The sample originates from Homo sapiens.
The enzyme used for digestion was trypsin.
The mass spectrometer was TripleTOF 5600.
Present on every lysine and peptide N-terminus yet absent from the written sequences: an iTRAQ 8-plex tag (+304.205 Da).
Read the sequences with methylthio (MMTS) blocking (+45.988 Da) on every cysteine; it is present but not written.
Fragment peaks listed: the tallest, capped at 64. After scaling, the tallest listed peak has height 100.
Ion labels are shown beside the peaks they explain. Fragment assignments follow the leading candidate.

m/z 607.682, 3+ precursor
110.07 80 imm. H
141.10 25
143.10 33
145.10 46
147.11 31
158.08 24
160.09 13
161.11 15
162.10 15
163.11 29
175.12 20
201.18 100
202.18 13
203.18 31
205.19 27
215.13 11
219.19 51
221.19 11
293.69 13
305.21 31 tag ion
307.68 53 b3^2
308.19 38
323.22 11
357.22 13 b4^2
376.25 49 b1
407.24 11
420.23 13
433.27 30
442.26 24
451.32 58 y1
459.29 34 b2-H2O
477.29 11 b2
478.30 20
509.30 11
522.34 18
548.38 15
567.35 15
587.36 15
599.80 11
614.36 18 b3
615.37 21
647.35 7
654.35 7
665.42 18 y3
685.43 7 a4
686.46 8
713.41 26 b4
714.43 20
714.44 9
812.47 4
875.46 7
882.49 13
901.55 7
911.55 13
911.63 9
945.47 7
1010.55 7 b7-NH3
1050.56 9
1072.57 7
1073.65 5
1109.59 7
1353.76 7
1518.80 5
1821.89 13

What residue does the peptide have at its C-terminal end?
The residue is lysine (K).

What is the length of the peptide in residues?
11 residues long.

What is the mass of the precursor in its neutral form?
1820.024 Da; that is (m/z − 1.00728) times 3.

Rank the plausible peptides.
  ATHVVQSEVDK	95%

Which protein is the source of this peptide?
ELMO domain-containing protein 2 (ELMOD2, Q8IZ81), residues 62 to 72.

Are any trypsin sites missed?
Missed cleavages: none.

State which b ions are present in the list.
b1, b2, b3 and b4.